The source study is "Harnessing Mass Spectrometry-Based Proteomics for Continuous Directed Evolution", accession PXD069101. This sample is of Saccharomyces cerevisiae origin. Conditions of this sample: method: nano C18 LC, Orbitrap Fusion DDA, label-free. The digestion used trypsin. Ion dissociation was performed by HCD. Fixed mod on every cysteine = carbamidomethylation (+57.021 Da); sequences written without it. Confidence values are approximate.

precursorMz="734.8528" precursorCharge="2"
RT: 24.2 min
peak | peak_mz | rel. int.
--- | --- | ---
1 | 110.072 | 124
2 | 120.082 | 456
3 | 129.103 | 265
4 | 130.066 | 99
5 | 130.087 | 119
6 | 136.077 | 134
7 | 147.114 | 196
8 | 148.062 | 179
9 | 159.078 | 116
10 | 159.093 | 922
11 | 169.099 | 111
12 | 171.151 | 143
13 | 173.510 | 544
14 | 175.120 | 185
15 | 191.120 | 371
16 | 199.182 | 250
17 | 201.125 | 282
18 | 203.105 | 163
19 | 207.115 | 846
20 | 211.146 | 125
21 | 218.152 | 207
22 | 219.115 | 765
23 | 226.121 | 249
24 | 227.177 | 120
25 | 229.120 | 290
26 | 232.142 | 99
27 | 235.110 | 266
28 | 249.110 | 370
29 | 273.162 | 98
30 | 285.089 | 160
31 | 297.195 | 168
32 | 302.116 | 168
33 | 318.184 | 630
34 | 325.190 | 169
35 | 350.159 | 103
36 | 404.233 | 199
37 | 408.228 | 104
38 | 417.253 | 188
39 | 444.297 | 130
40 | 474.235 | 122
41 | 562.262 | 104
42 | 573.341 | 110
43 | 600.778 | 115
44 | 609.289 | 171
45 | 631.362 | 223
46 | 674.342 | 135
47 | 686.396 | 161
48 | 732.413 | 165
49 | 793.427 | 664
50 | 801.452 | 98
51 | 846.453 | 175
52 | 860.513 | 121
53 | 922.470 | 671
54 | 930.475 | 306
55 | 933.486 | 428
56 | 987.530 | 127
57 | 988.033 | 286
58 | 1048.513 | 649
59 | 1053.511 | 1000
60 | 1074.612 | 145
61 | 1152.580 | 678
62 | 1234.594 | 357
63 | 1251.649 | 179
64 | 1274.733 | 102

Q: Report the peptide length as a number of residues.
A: 13 amino acid residues.

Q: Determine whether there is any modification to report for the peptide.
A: No modification to report.

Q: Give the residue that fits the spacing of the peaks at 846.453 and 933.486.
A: A gap of 87.033 fits serine (S), residue mass 87.032.

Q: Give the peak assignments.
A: [(120.08, "F immonium"), (129.10, "y1-H2O"), (130.09, "y1-NH3"), (147.11, "y1"), (159.09, "W immonium"), (201.13, "y2-NH3"), (207.12, "a2"), (218.15, "y2"), (235.11, "b2"), (404.23, "y3"), (609.29, "y11-NH3++"), (631.36, "y6"), (732.41, "y7"), (846.45, "y8"), (933.49, "y9"), (1048.51, "y10"), (1234.59, "y11")]

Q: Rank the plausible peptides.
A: SFWDSNTGGLWAK
Estimated confidence: 99%
Other candidates: nothing close

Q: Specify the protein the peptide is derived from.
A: Protein RFS1 (RFS1, P38234), residues 98 to 110.

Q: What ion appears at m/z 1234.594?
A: At m/z 1234.594: y11, corresponding to the last 11 residues (WDSNTGGLWAK), charge 1+.